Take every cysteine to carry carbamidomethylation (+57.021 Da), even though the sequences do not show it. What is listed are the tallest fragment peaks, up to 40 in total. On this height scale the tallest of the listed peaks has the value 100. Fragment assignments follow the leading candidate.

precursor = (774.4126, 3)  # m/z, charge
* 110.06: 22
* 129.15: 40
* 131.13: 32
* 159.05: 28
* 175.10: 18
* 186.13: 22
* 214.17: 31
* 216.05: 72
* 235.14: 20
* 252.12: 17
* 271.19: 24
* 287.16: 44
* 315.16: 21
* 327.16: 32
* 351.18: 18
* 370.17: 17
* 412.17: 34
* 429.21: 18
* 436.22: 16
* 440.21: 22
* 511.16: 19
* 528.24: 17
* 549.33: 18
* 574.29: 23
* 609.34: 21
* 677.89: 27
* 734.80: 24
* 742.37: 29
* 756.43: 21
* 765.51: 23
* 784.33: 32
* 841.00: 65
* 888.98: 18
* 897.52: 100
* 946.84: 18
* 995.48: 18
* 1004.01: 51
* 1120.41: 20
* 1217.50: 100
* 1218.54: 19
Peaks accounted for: y1 +R at 175.10, y5(2+) at 252.12, y6 +A at 574.29, y11 at 1120.41, y12 +P at 1217.50, y12(2+) at 609.34, y13(2+) +H at 677.89, y14(2+) +N at 734.80, y15(2+) +V at 784.33, y16(2+) +I at 841.00, y17(2+) +I at 897.52, y18(2+) +V at 946.84, y19(2+) +N at 1004.01, b2 +SA at 159.05, b3 +G at 216.05, b4 +V at 315.16, b5 +N at 429.21, b6 +V at 528.24, b5-NH3 at 412.17, b6-NH3 at 511.16, a2 at 131.13, a4 at 287.16, imm(H) at 110.06, y12 isotope at 1218.54
Rank 1: SAGVNVIIVNHPTNTTEAGISAR, 99%
Chemical formula: C98H165N31O34
Intensity explained: 70%
Backbone bonds with an ion: 14 of 22
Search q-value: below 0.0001
From protein: Putative thymidylate kinase (SPN3US_0100, G5DEJ3)
Precursor neutral mass: 2320.216 Da
Order not fixed by the main ion series: S1-A2, T13-E17, G19-A22

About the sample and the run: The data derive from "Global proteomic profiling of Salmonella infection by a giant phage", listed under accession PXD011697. The sample analysed here came from Salmonella phage SPN3US. Conditions of this sample: material: cells; medium: M9CA medium with glucose. Digested with trypsin. The peptides were measured on Orbitrap Fusion Lumos. MS2 resolution: low (0.5 m/z tolerance).